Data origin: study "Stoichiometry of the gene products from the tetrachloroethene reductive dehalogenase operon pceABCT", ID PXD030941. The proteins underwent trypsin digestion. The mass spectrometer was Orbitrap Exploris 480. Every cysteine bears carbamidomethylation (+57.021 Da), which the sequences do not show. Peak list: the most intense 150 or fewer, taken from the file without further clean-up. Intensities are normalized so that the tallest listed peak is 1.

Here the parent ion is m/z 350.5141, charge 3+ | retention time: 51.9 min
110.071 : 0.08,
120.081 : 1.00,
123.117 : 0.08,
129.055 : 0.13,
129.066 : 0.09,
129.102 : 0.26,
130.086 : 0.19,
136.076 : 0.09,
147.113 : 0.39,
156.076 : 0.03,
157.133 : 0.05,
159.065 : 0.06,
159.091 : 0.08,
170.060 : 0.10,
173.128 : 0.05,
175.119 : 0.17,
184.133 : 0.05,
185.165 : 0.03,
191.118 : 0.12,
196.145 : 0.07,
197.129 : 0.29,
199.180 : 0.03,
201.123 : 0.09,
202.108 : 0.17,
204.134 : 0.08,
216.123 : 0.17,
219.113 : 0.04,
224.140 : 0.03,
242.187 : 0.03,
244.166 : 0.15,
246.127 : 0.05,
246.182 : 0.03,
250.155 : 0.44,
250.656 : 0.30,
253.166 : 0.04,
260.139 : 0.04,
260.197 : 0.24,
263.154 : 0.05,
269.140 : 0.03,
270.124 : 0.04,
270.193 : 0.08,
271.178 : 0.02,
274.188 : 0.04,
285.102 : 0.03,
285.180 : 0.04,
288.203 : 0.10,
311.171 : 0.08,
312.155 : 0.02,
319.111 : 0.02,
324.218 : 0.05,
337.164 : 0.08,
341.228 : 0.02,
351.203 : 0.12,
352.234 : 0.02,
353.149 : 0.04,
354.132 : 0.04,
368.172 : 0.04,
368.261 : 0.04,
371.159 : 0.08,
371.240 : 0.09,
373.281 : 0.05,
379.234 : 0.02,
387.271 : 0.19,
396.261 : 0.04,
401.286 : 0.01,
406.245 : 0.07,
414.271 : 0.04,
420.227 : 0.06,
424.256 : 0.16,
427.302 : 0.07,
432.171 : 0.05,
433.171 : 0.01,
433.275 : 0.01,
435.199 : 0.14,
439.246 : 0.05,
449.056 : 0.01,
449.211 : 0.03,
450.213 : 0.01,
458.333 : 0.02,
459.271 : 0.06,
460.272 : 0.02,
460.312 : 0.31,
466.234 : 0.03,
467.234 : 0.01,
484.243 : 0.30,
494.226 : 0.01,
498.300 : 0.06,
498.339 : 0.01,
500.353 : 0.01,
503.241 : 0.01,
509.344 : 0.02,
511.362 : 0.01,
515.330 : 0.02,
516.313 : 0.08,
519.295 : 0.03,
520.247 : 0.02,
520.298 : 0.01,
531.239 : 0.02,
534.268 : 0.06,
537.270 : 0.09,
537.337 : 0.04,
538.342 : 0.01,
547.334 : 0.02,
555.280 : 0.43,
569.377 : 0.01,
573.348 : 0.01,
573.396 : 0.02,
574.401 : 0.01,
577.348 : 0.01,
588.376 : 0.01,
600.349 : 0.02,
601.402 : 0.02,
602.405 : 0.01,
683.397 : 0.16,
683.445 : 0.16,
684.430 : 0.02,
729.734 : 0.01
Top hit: M[Oxidation]HFVVCLK, 0.98
Explained intensity: 25%
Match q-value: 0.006
Observed mass: 1048.520 Da
Residues whose order the peaks leave open: M1-H2
Interpreted peaks: [(110.071, "imm H"), (120.081, "imm F"), (129.102, "y1-H2O"), (130.086, "y1-NH3"), (147.113, "y1"), (242.187, "y2-H2O"), (260.197, "y2"), (285.102, "b2"), (368.172, "b3-CH4SO"), (420.227, "y3"), (432.171, "b3"), (433.171, "b3 isotope"), (503.241, "a4"), (519.295, "y4"), (520.298, "y4 isotope"), (531.239, "b4")]